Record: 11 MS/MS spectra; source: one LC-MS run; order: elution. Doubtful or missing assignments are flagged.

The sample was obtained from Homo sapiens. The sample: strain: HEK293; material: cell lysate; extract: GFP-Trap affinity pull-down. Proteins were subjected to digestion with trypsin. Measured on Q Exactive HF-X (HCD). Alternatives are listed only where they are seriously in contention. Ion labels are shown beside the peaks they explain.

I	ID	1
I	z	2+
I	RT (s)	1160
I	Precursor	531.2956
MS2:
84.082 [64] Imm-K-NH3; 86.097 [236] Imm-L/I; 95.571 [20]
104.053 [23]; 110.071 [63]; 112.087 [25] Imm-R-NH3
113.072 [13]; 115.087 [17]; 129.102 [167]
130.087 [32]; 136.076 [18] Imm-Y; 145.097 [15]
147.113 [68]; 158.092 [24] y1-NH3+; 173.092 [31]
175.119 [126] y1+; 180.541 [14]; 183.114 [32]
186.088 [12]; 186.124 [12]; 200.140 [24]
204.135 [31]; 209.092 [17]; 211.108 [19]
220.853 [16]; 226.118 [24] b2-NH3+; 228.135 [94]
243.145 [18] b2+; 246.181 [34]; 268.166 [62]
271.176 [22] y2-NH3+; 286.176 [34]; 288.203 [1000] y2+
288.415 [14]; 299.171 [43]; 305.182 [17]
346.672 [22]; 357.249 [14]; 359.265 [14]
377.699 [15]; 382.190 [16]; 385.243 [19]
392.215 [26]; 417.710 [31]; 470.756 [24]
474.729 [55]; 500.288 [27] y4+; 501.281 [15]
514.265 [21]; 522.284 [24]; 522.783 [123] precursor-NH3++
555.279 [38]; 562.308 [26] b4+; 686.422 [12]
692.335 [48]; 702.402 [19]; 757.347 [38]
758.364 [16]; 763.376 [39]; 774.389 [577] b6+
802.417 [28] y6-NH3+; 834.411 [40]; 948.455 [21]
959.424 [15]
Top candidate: NKYRPDLR (prob. 0.90)
Precursor error: -1.1 ppm; Intensity explained: 61%
Probable co-eluting peptide: LNAAHYSTGK/2 at m/z 531.27, with 147.113: y1+, 204.135: y2+, 228.135: b2+, 299.171: b3+, 305.182: y3+, 392.215: y4+, 555.279: y5+, 692.335: y6+, 763.376: y7+, 834.411: y8+, 948.455: y9+

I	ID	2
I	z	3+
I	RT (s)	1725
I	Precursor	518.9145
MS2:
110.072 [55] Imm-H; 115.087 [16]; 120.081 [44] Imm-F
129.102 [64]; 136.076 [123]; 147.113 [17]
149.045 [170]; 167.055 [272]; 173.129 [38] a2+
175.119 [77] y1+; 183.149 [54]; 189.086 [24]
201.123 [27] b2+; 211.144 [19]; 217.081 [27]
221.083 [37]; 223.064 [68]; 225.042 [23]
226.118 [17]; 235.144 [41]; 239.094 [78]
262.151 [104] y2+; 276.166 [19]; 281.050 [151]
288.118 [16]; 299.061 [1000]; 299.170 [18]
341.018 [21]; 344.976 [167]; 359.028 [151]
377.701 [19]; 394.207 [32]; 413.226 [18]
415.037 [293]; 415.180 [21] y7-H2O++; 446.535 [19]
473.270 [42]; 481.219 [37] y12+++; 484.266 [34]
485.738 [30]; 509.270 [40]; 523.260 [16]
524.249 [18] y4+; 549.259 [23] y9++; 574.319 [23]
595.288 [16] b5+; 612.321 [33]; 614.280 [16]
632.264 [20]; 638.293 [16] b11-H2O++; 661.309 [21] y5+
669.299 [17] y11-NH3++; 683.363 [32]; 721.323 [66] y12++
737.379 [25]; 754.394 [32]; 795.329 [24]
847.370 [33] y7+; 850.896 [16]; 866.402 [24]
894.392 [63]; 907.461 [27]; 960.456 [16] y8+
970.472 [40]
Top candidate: ISQEHLADHFDSR (prob. 0.90)
Precursor error: -0.4 ppm; Intensity explained: 15%

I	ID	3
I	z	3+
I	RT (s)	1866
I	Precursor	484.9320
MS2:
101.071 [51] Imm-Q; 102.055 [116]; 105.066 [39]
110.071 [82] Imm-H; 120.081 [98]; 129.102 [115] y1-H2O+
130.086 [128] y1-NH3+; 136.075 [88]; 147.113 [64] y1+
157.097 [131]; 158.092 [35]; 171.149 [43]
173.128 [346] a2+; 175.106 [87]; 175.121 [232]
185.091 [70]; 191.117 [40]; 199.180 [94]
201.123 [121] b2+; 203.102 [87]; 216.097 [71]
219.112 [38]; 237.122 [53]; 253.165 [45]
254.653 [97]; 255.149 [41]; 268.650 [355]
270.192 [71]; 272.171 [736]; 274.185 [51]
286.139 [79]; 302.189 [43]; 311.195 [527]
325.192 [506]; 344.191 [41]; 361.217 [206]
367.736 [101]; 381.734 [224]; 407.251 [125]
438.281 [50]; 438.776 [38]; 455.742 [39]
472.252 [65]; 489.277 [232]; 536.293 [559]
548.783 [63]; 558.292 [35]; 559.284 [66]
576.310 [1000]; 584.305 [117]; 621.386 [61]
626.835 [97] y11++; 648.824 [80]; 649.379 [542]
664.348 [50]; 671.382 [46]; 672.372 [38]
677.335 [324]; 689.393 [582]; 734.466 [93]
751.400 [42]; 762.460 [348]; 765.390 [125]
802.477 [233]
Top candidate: SLSPNHNTLQTLK (prob. 0.60); something else (prob. 0.40)
Probable co-eluting peptide: LRHEILLSQSVR/3 at m/z 484.29, with 270.192: b2+, 361.217: y3+, 407.251: b3+, 489.277: y4+, 536.293: b4+, 576.310: y5+, 649.379: b5+, 689.393: y6+, 762.460: b6+, 802.477: y7+

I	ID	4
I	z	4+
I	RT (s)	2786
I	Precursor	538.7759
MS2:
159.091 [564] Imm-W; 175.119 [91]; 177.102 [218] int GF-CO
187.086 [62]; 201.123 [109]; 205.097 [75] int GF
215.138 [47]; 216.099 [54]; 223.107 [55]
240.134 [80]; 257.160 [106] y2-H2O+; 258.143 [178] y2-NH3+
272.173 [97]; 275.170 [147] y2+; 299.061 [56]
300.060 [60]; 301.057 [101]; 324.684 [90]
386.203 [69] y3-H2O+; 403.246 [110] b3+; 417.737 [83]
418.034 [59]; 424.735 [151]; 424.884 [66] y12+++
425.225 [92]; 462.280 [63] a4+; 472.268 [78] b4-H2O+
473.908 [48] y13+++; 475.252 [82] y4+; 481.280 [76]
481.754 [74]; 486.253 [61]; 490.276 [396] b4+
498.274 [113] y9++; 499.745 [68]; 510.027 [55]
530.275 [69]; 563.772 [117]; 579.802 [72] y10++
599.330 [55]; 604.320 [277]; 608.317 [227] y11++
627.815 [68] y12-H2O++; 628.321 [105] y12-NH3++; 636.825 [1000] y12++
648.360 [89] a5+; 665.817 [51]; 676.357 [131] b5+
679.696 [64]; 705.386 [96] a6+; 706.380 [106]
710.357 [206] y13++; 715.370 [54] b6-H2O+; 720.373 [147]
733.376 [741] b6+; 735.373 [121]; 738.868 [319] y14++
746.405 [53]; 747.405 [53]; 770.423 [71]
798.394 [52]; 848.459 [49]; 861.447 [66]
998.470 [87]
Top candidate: RVFSWGFGGYGRLGHAEQK (prob. 0.99)
Precursor error: -0.8 ppm; Intensity explained: 64%

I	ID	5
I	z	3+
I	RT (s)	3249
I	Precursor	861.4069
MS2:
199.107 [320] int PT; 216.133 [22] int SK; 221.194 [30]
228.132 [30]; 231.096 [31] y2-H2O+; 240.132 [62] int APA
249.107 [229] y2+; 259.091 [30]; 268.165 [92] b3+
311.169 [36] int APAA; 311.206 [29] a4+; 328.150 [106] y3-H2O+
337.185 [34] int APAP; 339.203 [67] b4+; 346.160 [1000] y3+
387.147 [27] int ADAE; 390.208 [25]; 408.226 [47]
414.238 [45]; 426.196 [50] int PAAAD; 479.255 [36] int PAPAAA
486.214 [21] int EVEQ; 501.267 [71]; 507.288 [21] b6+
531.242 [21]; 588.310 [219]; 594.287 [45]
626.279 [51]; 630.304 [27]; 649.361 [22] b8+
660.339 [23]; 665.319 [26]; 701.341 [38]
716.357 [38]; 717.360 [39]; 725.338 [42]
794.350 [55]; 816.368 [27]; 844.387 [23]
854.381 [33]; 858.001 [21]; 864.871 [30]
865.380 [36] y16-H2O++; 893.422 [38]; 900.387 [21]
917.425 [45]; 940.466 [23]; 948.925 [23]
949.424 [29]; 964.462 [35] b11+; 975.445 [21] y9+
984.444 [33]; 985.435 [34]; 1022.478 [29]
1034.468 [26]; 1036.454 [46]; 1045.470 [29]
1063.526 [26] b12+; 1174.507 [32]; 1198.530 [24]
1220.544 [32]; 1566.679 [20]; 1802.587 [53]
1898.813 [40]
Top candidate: VAPAPAAADAEVEQTDAESKDAVPTE (prob. 0.90)
Precursor error: -1.7 ppm; Intensity explained: 59%

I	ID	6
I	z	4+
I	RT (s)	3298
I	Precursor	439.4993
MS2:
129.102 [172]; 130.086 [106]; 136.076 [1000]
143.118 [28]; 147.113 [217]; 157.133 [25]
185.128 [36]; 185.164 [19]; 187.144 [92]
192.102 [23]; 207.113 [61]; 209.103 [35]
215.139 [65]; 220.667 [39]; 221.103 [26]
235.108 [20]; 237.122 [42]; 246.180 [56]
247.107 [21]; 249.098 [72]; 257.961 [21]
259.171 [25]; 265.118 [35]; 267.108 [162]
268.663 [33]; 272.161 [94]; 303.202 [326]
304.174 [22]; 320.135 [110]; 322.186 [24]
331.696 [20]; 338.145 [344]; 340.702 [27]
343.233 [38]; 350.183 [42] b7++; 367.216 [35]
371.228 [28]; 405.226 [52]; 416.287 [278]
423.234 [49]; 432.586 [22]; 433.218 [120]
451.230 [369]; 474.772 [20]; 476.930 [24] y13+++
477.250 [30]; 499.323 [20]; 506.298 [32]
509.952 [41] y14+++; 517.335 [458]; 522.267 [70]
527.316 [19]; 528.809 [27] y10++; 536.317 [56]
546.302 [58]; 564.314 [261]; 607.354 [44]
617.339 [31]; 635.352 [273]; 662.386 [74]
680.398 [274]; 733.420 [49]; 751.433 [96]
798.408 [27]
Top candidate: GGLVDEKALAQALKEGR (prob. 0.60); something else (prob. 0.40)
Probable co-eluting peptide: EHALLAYTLGVK/3 at m/z 438.92, with 147.113: y1+, 246.180: y2+, 267.108: b2+, 303.202: y3+, 338.145: b3+, 416.287: y4+, 451.230: b4+, 517.335: y5+, 564.314: b5+, 635.352: b6+, 680.398: y6+, 751.433: y7+

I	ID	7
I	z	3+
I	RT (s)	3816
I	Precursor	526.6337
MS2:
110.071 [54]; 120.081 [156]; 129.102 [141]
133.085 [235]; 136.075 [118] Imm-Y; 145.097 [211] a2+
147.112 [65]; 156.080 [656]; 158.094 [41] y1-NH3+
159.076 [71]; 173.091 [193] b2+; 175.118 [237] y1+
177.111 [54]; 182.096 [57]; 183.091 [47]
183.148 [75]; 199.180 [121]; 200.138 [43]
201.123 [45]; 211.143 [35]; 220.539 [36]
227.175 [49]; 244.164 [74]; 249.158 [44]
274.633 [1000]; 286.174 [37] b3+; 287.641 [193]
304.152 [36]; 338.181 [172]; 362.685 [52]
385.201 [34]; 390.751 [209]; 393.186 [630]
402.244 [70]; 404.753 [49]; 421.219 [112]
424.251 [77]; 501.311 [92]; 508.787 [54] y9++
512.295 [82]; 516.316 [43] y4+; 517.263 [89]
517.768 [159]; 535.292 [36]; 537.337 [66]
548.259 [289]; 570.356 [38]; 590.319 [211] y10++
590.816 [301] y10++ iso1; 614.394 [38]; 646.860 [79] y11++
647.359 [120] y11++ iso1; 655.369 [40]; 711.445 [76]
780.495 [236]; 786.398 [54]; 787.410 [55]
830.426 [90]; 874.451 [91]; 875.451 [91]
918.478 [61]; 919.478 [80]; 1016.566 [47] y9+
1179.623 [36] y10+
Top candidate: TALIYSDGLKEVLR (prob. 0.90)
Precursor error: -2.0 ppm; Intensity explained: 21%

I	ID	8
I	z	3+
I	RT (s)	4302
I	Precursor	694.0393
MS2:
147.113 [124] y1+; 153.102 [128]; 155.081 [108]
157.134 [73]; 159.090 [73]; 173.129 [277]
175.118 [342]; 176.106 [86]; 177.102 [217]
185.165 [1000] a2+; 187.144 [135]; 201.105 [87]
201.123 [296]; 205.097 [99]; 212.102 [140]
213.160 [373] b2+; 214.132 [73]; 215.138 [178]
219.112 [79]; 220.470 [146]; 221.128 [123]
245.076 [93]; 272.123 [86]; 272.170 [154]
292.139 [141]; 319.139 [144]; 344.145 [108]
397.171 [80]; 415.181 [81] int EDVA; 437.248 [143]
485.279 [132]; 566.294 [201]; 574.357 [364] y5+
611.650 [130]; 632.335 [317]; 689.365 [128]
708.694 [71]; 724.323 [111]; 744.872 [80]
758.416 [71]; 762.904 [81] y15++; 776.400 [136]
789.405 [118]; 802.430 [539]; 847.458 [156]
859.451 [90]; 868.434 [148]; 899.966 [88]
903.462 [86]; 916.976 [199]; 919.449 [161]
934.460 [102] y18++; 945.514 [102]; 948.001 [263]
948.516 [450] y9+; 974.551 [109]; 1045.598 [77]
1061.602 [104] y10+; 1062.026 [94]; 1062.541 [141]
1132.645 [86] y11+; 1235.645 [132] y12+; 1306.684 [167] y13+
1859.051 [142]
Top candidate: VIEDVAFACALTSSVPTTKK (prob. 0.90)
Precursor error: +1.9 ppm; Intensity explained: 29%

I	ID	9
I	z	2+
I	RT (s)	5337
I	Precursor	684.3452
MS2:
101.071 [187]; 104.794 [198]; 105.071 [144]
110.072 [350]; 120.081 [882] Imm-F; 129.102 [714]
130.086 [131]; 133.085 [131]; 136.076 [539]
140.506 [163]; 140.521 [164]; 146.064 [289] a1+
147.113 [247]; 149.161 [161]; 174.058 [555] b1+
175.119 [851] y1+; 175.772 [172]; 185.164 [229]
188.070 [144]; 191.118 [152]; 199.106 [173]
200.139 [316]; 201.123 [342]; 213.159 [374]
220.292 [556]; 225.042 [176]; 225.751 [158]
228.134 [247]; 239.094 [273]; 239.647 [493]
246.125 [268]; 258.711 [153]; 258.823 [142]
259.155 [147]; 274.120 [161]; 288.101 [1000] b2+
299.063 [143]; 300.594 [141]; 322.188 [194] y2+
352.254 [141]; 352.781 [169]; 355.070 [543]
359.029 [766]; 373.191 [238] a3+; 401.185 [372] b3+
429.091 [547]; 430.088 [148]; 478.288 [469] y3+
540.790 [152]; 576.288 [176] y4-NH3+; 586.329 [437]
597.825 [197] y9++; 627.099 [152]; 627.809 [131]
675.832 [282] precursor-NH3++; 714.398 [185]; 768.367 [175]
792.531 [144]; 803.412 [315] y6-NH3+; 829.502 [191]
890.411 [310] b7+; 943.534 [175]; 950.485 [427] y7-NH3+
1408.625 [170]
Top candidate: (ac)-MNLFNLDRFR (prob. 0.99)
Precursor error: -4.2 ppm; Intensity explained: 35%

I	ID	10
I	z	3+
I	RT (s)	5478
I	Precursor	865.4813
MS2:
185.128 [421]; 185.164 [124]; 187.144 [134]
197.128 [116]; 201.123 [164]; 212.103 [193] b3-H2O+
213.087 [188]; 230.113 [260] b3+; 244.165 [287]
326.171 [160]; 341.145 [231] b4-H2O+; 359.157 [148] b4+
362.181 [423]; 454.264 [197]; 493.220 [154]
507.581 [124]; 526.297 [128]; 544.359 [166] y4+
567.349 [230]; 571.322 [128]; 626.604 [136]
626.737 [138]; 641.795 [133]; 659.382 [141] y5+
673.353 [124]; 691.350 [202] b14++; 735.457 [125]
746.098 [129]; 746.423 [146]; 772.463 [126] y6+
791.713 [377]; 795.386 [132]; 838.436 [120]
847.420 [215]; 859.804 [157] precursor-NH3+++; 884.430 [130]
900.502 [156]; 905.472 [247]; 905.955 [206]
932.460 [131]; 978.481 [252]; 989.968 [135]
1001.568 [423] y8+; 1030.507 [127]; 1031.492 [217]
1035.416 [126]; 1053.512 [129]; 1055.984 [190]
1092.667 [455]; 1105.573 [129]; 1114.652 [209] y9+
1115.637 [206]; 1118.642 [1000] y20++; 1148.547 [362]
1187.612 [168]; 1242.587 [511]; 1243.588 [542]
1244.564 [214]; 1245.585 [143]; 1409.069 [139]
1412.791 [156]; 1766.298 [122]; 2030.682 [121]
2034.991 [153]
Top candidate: AGTEPSDAIRVVNAVLTQIDQIKR (prob. 0.90)
Precursor error: +1.3 ppm; Intensity explained: 24%

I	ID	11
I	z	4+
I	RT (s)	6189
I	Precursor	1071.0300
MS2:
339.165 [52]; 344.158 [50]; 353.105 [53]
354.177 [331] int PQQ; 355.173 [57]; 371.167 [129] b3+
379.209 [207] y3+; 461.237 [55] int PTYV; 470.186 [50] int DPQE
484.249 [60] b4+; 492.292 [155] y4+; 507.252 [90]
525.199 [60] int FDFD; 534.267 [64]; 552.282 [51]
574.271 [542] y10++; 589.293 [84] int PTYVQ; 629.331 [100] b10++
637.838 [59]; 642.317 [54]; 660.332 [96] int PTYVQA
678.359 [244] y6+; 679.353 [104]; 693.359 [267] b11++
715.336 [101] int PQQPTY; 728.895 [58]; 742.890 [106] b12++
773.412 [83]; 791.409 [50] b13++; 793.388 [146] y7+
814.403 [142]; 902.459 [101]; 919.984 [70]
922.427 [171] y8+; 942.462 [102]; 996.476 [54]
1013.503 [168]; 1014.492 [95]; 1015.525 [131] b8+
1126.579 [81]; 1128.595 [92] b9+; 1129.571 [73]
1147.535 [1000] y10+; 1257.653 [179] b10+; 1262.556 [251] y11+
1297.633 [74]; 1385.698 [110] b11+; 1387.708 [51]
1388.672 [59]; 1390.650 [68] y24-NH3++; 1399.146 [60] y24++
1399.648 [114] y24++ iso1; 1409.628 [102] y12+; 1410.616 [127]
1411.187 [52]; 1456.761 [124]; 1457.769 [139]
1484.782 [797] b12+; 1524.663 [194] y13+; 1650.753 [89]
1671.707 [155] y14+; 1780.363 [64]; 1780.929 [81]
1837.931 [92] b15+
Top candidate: NQQIFLRDIEQVPQQPTYVQALFDFDPQEDGELGFR (prob. 0.99)
Precursor error: +2.2 ppm; Intensity explained: 71%